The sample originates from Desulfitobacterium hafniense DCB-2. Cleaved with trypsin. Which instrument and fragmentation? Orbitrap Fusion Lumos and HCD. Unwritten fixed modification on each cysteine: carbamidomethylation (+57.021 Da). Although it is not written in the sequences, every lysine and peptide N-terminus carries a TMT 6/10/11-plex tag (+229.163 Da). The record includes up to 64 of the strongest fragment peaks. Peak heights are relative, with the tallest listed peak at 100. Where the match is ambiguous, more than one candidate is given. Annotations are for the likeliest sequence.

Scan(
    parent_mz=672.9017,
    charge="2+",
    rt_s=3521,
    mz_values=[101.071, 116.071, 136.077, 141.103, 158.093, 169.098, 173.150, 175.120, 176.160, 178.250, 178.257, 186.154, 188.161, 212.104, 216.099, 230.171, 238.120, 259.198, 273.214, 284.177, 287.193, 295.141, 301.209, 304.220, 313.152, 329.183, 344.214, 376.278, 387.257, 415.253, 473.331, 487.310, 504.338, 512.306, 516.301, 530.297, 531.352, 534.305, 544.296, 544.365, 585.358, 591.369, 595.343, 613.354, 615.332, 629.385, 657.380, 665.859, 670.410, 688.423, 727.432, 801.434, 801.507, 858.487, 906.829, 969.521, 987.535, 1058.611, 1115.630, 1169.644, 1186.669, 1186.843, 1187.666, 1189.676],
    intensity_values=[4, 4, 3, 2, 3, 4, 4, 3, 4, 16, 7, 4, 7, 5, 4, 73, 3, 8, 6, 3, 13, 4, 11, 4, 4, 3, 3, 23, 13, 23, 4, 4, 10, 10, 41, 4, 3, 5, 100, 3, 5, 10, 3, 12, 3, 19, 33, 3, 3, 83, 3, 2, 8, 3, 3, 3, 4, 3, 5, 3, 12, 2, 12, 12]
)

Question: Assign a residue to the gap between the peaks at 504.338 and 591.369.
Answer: The distance between the peaks is 87.031, which fits the residue mass of serine (S), 87.032.

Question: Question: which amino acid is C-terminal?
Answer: K, that is, lysine.

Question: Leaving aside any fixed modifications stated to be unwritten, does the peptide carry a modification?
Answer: No, nothing to report.

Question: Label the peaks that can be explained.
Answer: 101.071 = immonium Q; 216.099 = int(SQ); 230.171 = whole tag; 259.198 = a1; 287.193 = b1; 295.141 = int(PSQ-H2O); 313.152 = int(PSQ); 376.278 = y1; 387.257 = a2; 415.253 = b2; 487.310 = y2-NH3; 504.338 = y2; 516.301 = a3; 544.296 = b3; 591.369 = y3; 629.385 = a4; 657.380 = b4; 670.410 = y4-H2O; 688.423 = y4; 801.507 = y5; 969.521 = b7; 1058.611 = y7

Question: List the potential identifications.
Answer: GQEIPSQK (near certain, 99%)

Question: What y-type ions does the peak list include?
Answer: y1, y2, y3, y4, y5 and y7.

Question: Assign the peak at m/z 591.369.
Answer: The peak at m/z 591.369 comes from y3, that is, the last 3 residues (SQK), charge 1+.

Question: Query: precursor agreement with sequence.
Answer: With a calculated m/z of 672.8980, the error comes to +5.5 ppm.